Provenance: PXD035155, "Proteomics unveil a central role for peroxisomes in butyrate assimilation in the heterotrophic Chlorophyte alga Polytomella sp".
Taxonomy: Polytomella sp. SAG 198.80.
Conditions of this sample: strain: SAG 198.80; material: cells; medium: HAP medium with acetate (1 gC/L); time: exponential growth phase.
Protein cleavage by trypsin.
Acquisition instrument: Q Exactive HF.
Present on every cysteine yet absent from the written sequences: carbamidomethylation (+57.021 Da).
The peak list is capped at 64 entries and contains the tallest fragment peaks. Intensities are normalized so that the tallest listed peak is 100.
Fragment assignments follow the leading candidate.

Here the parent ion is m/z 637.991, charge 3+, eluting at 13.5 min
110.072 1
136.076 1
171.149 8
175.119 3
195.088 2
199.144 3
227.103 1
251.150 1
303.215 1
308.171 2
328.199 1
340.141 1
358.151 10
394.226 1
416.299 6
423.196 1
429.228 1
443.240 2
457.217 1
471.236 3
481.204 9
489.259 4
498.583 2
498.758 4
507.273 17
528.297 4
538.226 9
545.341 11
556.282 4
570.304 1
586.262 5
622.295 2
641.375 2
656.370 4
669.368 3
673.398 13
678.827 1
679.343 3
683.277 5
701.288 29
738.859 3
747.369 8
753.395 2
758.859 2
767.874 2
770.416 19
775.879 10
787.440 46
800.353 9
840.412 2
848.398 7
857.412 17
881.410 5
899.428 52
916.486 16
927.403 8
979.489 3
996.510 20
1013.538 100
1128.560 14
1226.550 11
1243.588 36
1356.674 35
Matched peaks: 175.119 = y1+, 303.215 = y2+, 416.299 = y3+, 545.341 = y4+, 673.398 = y5+, 787.440 = y6+, 394.226 = y6++, 916.486 = y7+, 1013.538 = y8+, 507.273 = y8++, 1128.560 = y9+, 1243.588 = y10+, 622.295 = y10++, 1356.674 = y11+, 747.369 = y12++, 775.879 = y13++, 857.412 = y14++, 199.144 = b2+, 556.282 = b5+, 669.368 = b6+, 899.428 = b8+, 656.370 = y5-NH3+, 328.199 = y5-H2O++, 770.416 = y6-NH3+, 996.510 = y8-NH3+, 498.758 = y8-NH3++, 1226.550 = y10-NH3+, 738.859 = y12-NH3++, 848.398 = y14-H2O++, 881.410 = b8-H2O+, 171.149 = a2+, 528.297 = a5+, 641.375 = a6+, 195.088 = int GH, 227.103 = int PE, 251.150 = int HL, 308.171 = int GHL, 358.151 = int YGH, 423.196 = int GHLD, 457.217 = int VYGH, 471.236 = int YGHL, 481.204 = int HLDD, 110.072 = H immonium, 136.076 = Y immonium
Assignment: VVYGHLDDPENQELKR, 0.99
Calculated mass: 1910.9486 Da; Share of listed intensity explained: 85%; Cleavages seen: 14 of 15; Observed mass: 1910.951 Da; Order not fixed by the main ion series: none